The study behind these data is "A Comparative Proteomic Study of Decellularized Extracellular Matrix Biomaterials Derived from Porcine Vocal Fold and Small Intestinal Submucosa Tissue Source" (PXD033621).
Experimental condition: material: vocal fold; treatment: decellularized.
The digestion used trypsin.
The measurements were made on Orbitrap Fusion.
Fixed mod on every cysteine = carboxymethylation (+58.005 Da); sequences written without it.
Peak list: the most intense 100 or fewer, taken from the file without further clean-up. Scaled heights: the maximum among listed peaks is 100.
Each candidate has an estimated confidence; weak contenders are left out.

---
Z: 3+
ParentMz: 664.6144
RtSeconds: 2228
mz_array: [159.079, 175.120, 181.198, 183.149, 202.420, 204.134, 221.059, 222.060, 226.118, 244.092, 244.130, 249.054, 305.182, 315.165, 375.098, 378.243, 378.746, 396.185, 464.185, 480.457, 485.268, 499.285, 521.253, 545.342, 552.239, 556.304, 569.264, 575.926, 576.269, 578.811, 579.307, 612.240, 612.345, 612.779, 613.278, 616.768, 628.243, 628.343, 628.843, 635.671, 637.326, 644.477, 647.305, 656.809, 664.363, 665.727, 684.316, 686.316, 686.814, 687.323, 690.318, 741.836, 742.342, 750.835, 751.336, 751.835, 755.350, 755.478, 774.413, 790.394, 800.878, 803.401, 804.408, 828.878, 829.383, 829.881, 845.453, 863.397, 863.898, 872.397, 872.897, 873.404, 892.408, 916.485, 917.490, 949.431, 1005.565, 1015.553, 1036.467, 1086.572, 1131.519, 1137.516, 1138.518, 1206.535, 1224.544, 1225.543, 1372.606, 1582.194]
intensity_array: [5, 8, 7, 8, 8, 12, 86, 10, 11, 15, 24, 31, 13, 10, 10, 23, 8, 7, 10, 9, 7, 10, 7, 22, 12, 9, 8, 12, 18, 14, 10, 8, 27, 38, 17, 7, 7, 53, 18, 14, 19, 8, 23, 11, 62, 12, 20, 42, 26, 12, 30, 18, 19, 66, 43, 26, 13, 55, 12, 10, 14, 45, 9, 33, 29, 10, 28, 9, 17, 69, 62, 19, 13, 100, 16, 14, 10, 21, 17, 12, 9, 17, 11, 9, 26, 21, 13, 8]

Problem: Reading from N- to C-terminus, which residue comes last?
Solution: K = lysine.

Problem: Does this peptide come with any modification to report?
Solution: None.

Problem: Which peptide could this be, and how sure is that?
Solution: SCSGVEFSTSGHAYTDTGK (confidence 99%)

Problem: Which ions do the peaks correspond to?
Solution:
221.059  a2
872.397  y17^2
750.835  y14^2
872.897  y17^2 isotope
751.336  y14^2 isotope
686.316  y13^2
612.779  y12^2
828.878  y16^2
249.054  b2
829.383  y16^2 isotope
686.814  y13^2 isotope
751.835  y14^2 2nd isotope
1224.544  y12
1225.543  y12 isotope
684.316  y6
873.404  y17^2 2nd isotope
742.342  y14-H2O^2 isotope
741.836  y14-H2O^2
863.898  y17-NH3^2
1137.516  y11
613.278  y12^2 isotope
1036.467  y10
949.431  y9
755.350  y7
892.408  y8
305.182  y3
204.134  y2
1138.518  y11 isotope
222.060  a2 isotope
375.098  b4-H2O
829.881  y16^2 2nd isotope
863.397  y17-H2O^2
1206.535  y12-H2O
569.264  y11^2
521.253  y5
Further peaks fit a co-eluting peptide: TAAAVAAQSGVLDR/2 at m/z 665.36, with y1 175.120, b3 244.130, b4 315.165, b6 485.268, y7 774.413, y8 845.453, y9 916.485, y10 1015.553